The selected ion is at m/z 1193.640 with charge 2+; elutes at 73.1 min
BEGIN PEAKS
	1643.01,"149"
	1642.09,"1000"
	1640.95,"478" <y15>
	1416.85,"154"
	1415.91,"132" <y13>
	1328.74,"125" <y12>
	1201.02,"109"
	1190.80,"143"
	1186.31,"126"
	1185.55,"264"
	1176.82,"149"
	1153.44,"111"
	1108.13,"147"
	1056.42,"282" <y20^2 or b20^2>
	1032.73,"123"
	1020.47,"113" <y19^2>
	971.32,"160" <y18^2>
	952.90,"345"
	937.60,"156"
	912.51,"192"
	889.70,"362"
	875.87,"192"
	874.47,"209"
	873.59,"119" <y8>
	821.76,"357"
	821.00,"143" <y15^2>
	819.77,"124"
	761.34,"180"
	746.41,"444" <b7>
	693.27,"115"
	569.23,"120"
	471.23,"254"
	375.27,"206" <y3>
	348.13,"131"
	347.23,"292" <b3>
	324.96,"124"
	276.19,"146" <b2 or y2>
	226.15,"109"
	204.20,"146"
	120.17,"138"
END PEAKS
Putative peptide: FQAVNADPKSEVNLLSQAVVTR, probability 90%
Molecular formula: C104H172N30O34
Monoisotopic mass: 2385.2652 Da
Matched intensity: 32%
Bonds covered: 7 of 21
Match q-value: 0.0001
Precursor neutral mass: 2385.265 Da
Order not fixed by the main ion series: F1-A3, N5-D7, P8-K9, E11-L14, L15-V19, V20-R22

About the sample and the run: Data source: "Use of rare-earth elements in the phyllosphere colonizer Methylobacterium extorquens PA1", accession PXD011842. The material is from Methylorubrum extorquens PA1. Sample details: strain: PA1; material: bacterial cells; setting: in planta (Arabidopsis thaliana phyllosphere). Digestion protease: trypsin. Instrument: Orbitrap Fusion, HCD. Fragment masses are of low resolution, good to about 0.5 m/z.